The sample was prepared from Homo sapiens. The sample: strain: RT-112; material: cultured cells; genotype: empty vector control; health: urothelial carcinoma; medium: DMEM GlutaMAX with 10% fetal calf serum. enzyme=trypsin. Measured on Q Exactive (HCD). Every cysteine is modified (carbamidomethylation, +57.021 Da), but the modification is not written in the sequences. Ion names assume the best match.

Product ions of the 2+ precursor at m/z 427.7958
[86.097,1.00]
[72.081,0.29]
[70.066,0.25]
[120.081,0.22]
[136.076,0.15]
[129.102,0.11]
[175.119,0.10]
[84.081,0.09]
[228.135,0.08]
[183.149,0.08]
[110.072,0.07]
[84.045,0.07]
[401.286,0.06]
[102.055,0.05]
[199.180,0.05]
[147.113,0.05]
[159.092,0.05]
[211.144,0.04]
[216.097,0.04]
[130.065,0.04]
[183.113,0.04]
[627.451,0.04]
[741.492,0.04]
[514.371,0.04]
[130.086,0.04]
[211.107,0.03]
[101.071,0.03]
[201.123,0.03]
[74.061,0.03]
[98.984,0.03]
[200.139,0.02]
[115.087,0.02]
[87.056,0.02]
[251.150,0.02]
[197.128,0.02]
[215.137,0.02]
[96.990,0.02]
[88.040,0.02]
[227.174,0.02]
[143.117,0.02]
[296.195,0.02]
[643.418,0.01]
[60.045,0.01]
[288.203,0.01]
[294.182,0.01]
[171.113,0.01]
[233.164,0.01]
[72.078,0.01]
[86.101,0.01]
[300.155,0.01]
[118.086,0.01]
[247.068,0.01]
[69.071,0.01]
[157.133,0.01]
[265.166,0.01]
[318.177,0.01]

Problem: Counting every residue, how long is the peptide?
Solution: Peptide length = 7 residues.

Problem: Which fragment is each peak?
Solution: 175.119 [y1 +R], 288.203 [y2 +I], 401.286 [y3 +L], 514.371 [y4 +I], 627.451 [y5 +L], 741.492 [y6 +N], 228.135 [b2 +LN], 211.107 [b2-NH3], 200.139 [a2], 86.097 [L/I immonium], 87.056 [N immonium]

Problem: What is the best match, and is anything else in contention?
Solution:
1) LNLILIR	0.85
2) LNLLLLR	0.10